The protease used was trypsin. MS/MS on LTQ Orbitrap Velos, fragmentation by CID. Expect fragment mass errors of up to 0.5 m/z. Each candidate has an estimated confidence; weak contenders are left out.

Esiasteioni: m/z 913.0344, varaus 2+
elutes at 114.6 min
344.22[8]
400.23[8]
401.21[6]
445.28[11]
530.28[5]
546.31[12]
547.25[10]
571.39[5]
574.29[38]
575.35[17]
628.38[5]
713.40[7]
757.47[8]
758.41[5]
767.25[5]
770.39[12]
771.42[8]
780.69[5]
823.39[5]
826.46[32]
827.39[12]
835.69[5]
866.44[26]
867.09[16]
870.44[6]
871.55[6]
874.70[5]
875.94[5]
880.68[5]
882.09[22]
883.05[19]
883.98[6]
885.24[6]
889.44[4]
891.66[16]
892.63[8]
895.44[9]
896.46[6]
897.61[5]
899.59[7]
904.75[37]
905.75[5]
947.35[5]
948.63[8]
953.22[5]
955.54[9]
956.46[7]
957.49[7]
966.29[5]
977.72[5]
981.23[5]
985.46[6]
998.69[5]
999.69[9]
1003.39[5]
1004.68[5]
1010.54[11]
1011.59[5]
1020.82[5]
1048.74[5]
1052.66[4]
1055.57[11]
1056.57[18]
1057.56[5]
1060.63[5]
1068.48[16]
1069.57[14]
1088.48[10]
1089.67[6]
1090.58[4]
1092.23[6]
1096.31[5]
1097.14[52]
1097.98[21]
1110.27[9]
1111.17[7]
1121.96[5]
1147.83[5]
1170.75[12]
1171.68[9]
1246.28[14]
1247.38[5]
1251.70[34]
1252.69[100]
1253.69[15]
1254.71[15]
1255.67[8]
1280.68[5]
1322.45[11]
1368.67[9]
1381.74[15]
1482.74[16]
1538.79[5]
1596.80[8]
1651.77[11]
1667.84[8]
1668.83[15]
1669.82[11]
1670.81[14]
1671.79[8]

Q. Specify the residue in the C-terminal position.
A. R = arginine.

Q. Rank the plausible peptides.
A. [+229.1629]-NTEPVGQLWLGLLR, 0.99

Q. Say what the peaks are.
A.
mz,ion
344.22,b1
401.21,y3
445.28,b2
546.31,a3
571.39,y5
574.29,b3
575.35,b3 13C
757.47,y6
758.41,y6 13C
770.39,b5
827.39,b6
870.44,y7
955.54,b7
956.46,b7 13C
998.69,y8
1055.57,y9
1068.48,b8
1069.57,b8 13C
1251.70,y11
1254.71,b9
1255.67,b9 13C